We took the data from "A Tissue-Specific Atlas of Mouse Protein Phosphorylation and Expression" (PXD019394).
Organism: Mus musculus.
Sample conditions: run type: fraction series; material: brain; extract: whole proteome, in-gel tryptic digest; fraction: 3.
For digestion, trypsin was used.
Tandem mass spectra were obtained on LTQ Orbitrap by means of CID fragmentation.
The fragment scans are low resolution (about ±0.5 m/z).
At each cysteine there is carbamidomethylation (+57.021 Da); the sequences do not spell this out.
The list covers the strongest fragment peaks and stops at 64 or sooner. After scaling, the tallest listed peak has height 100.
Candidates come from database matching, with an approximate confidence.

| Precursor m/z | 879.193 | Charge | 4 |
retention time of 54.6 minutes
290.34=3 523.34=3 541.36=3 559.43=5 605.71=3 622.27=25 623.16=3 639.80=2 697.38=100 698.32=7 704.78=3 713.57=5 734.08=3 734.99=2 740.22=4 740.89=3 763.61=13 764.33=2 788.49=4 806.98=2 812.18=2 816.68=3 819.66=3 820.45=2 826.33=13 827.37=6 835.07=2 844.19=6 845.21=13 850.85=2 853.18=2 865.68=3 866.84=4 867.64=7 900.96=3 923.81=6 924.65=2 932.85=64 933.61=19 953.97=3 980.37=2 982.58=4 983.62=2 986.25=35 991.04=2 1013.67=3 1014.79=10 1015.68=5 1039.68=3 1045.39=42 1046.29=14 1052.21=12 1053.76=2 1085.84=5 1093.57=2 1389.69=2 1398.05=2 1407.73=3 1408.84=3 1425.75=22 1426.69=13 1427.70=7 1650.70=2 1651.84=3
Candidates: {"TASTPTPPQTGGSLEPQPN[Deamidated]GESPQVAVIIRPDDR": "likely, 80%", "TASTPTPPQTGGSLEPQPNGESPQ[Deamidated]VAVIIRPDDR": "unlikely, 5%"}
The site of the modification is ambiguous.
Organism: Mus musculus
Fragment matches for the first candidate: 697.38 [y19+++], 932.85 [y17++], 1045.39 [y19++], 986.25 [y28+++], 622.27 [y17+++], 1425.75 [b15], 1426.69 [b15 13C], 845.21 [y24+++], 826.33 [b17++ or y15++], 1052.21 [y30+++], 559.43 [b6], 740.22 [y20+++], 982.58 [b10], 1039.68 [b11], 541.36 [b6-H2O], 1407.73 [b15-H2O], 290.34 [y2], 1651.84 [y15], 1650.70 [b17]